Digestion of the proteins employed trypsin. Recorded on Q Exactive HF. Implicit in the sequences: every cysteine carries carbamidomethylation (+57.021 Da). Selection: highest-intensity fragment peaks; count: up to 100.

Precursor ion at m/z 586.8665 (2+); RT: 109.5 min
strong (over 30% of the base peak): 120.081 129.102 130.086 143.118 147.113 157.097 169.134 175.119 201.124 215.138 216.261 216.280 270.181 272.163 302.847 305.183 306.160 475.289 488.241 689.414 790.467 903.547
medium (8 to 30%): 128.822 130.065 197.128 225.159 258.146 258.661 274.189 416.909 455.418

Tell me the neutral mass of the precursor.
1171.718 Da, i.e. (m/z − 1.00728) × 2.

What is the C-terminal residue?
Lysine (K)

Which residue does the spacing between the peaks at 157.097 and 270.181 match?
That is a gap of 113.084, so it matches leucine or isoleucine (L/I) (residue mass 113.084).

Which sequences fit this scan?
#1 VGLLTTIGLSAK: 99%

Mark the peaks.
129.102 [a2], 130.086 [y1-NH3], 147.113 [y1], 157.097 [b2], 197.128 [internal LT-H2O], 201.124 [y2-NH3], 215.138 [internal LT], 258.146 [internal GLS], 270.181 [b3], 272.163 [internal TIG], 305.183 [y3], 475.289 [y5], 689.414 [y7], 790.467 [y8], 903.547 [y9]